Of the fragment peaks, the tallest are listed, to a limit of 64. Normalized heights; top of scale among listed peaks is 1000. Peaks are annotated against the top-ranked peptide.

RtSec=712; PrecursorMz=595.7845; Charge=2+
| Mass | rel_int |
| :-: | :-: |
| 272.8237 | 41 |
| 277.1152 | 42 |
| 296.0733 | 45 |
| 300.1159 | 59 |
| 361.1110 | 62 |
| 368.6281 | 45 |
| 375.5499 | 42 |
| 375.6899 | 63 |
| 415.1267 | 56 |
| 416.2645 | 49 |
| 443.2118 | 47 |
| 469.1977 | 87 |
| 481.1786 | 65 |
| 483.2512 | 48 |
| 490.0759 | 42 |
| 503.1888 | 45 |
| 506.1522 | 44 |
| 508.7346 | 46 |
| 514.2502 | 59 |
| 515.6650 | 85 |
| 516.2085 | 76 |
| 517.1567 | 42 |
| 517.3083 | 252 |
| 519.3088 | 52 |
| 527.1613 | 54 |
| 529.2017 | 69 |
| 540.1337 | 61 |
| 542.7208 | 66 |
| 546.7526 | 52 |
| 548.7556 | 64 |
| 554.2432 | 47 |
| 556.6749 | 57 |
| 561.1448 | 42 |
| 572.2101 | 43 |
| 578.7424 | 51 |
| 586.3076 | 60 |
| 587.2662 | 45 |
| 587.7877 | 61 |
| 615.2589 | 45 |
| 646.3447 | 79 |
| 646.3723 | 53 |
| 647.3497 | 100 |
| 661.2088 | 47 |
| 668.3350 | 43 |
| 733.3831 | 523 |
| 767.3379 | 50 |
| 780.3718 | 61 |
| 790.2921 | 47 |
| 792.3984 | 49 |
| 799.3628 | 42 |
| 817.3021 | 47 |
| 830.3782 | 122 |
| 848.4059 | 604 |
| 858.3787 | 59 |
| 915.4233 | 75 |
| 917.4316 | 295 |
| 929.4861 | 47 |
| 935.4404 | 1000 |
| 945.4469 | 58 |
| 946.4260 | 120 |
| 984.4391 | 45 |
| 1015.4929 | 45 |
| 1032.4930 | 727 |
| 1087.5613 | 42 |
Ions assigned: 416.2645 is y3 +LQR; 517.3083 is y4 +T; 646.3447 is y5 +E; 733.3831 is y6 +S; 848.4059 is y7 +D; 935.4404 is y8 +S; 1032.4930 is y9 +P; 917.4316 is y8-H2O; 587.2662 is prec-NH3++; 300.1159 is int PSD
Potential peptides: {"GTPSDSETLQR": 0.99}
Mods: none
Elemental formula: C47H79N15O21
Calculated mass: 1189.5575 Da
Matched intensity: 54%
Bonds covered: 7 of 10
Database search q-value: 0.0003
Order taken from the database: G1-T2, L9-R11

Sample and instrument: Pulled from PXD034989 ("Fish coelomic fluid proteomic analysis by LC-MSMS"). enzyme=trypsin. Data were collected on timsTOF Pro.